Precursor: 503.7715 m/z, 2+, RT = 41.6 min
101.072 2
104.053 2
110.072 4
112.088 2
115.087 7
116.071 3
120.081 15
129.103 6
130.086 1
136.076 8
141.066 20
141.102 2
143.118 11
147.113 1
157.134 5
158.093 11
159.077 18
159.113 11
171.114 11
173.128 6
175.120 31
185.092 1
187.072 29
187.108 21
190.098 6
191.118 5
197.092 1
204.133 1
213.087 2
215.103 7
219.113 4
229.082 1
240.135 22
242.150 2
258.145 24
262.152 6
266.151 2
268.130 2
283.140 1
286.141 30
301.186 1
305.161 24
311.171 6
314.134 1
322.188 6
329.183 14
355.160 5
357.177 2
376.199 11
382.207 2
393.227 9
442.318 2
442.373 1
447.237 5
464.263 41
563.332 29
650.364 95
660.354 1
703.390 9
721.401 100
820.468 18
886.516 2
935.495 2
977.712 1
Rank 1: ADVASVAAFR
Chance of being right: 99%
Modifications: none
Molecular formula: C44H71N13O14
Calculated mass: 1005.5243 Da
Source protein: 5'-nucleotidase, C-terminal domain protein (Modular protein) (FUT82_02800, A0A0B7GW18)
Measured neutral mass: 1005.528 Da
Order not fixed by the main ion series: none
Labelled peaks: immonium R-NH3 = 112.088, immonium F = 120.081, internal-VA-CO = 143.118, y1-NH3 = 158.093, a2 = 159.077, internal-SV-CO = 159.113, internal-VA = 171.114, y1 = 175.120, b2 = 187.072, internal-SV = 187.108, internal-AF-CO = 191.118, internal-DV = 215.103, internal-AF = 219.113, internal-VAA = 242.150, a3 = 258.145, b3-H2O = 268.130, b3 = 286.141, y2-NH3 = 305.161, y2 = 322.188, a4 = 329.183, b4 = 357.177, y3-NH3 = 376.199, y3 = 393.227, y4-NH3 = 447.237, y4 = 464.263, y5 = 563.332, y6 = 650.364, y7-H2O = 703.390, y7 = 721.401, y8 = 820.468, y9 = 935.495

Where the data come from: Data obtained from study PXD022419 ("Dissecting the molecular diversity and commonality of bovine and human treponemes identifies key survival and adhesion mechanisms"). Sample details: material: cell pellet. The protein sample was treated with trypsin for digestion. What were the spectra measured on? Q Exactive.